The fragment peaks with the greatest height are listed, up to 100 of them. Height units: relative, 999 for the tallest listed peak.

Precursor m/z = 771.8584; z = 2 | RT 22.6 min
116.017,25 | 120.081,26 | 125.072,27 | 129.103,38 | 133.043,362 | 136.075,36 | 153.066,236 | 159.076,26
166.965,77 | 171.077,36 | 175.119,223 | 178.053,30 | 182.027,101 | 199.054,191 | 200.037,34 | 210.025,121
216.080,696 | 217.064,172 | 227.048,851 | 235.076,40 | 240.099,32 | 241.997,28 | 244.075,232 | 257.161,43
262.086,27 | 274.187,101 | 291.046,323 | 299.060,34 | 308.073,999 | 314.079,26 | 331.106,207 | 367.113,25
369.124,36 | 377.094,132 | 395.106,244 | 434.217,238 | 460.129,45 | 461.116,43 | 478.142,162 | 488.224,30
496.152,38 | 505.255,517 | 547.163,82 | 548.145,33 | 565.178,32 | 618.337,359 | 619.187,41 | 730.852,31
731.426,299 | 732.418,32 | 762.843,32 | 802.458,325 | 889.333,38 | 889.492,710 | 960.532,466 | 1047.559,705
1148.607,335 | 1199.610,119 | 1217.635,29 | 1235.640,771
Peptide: C(cam)M(ox)STSASALLAC(cam)VR - 0.99
Mods: carbamidomethylation on C1, oxidation on M2 and carbamidomethylation on C12; Chemical formula: C60H107N19O22S3; Monoisotopic mass: 1541.7000 Da; Mass error: +1.4 ppm; Matched intensity: 69%; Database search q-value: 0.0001; Organism: Homo sapiens
Peak assignments:
| m/z | ion |
|---|---|
| 175.119 | y1 |
| 274.187 | y2 |
| 434.217 | y3 |
| 505.255 | y4 |
| 618.337 | y5 |
| 731.426 | y6 |
| 802.458 | y7 |
| 889.492 | y8 |
| 960.532 | y9 |
| 1047.559 | y10 |
| 1148.607 | y11 |
| 1235.640 | y12 |
| 308.073 | b2 |
| 395.106 | b3 |
| 496.152 | b4 |
| 257.161 | y2-NH3 |
| 488.224 | y4-NH3 |
| 1217.635 | y12-H2O |
| 244.075 | b2-CH4SO |
| 331.106 | b3-CH4SO |
| 377.094 | b3-H2O |
| 478.142 | b4-H2O |
| 565.178 | b5-H2O |
| 133.043 | a1 |
| 367.113 | a3 |
| 159.076 | int. SA |
| 217.064 | int. M(ox)S-H2O |
| 235.076 | int. M(ox)S |

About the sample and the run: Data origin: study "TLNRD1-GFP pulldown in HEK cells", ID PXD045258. In terms of species, the sample is from Homo sapiens. The sample: strain: HEK293T; material: cell lysate; genotype: transient expression of GFP-TLNRD1; treatment: GFP-TLNRD1 bait; medium: DMEM with 10% fetal bovine serum; extract: GFP-Trap pulldown. The enzyme used for digestion was trypsin. Run on Orbitrap Fusion Lumos, fragmented with HCD.